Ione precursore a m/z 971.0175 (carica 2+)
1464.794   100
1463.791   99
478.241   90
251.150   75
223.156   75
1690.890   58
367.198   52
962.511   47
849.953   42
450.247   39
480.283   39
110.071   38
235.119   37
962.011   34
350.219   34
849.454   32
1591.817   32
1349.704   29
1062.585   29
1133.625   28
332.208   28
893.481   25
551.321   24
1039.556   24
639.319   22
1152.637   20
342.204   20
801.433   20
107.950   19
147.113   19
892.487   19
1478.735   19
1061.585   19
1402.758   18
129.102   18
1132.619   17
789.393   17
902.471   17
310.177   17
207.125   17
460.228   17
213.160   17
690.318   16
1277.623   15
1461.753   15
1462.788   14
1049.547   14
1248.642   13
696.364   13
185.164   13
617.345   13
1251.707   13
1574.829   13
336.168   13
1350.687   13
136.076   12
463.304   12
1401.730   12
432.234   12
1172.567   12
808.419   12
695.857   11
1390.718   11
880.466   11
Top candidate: VGSPHPDVLFGGNIALGYK
Confidence: 99%
Next best: none in contention
Calculated monoisotopic mass: 1940.0156 Da
Mass error: +2.5 ppm
Cleavages seen: 12 of 18
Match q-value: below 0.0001
Protein match: TonB-dependent receptor plug (Celly_2352, F0RGW7)
Position in protein: 847-865
Organism: Cellulophaga lytica
Order taken from the database: V1-S3, P4-H5, P6-D7, G11-N13
Peak annotations: 1464.794: y14 M+1, 1463.791: y14, 478.241: b5, 367.198: y3, 962.511: prec-NH3++, 849.953: y16++ M+1, 450.247: a5, 480.283: y4, 110.071: imm. H, 235.119: internal-PH, 962.011: prec-H2O++, 849.454: y16++, 1349.704: y13-NH3, 551.321: y5, 1039.556: y10, 639.319: b13++, 1152.637: y11, 147.113: y1, 892.487: y9, 129.102: a2, 789.393: b8, 902.471: b9, 310.177: y2, 207.125: internal-PH-CO, 460.228: b5-H2O, 213.160: internal-VL, 690.318: b7, 1277.623: b13, 1461.753: b15, 1049.547: b10, 696.364: b14++ M+1, 185.164: internal-VL-CO, 1251.707: y12, 1574.829: b16, 136.076: imm. Y, 695.857: b14++, 1390.718: b14

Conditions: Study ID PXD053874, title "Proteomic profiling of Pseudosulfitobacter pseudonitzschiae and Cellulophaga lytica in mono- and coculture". The study covers Cellulophaga lytica and Pseudosulfitobacter pseudonitzschiae. Conditions of this sample: material: cells from agar colonies; medium: RMAR agar (1.2% agar). The proteins underwent trypsin digestion. Instrument = Orbitrap Exploris 480; fragmentation = HCD.